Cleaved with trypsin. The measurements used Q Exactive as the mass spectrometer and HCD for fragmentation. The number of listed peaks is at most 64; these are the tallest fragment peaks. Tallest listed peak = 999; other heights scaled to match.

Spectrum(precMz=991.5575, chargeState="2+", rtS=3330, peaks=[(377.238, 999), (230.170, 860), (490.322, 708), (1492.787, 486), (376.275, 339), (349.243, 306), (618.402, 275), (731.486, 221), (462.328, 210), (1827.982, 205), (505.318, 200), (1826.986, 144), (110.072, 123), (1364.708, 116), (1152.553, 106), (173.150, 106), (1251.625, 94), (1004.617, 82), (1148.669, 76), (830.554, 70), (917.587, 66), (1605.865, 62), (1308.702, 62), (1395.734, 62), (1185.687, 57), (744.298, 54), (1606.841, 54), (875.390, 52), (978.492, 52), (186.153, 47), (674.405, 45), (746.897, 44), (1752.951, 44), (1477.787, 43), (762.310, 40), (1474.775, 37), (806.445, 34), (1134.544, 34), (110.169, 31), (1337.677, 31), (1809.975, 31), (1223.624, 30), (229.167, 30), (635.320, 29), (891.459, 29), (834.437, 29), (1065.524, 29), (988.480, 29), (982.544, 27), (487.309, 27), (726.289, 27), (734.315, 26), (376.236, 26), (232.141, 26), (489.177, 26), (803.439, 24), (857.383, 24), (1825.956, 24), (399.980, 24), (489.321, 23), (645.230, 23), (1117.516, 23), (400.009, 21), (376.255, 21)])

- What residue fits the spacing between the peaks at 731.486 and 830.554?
  The interval measures 99.068 and matches valine (V), residue mass 99.068.

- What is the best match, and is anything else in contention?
  (tmt)-FLPSC(cam)GSSSVILEK(tmt) 99%

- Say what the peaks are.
  230.17 is cleaved tag, 349.24 is a1, 376.28 is y1, 377.24 is b1, 462.33 is a2, 487.31 is y2-H2O, 489.18 is int PSC(cam)GS, 490.32 is b2, 505.32 is y2, 618.40 is y3, 674.41 is b4, 731.49 is y4, 746.90 is y12++, 803.44 is y13++, 806.45 is a5, 830.55 is y5, 834.44 is b5, 891.46 is b6, 917.59 is y6, 978.49 is b7, 982.54 is precursor-H2O++, 1004.62 is y7, 1065.52 is b8, 1134.54 is b9-H2O, 1148.67 is y9, 1152.55 is b9, 1223.62 is a10, 1251.63 is b10, 1308.70 is y10, 1364.71 is b11, 1395.73 is y11, 1474.78 is y12-H2O, 1477.79 is b12, 1492.79 is y12, 1605.87 is y13, 1606.84 is b13

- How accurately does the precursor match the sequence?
  +2.2 ppm, based on a calculated m/z of 991.5553.

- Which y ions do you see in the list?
  y1, y2, y3, y4, y5, y6, y7, y9, y10, y11, y12 and y13.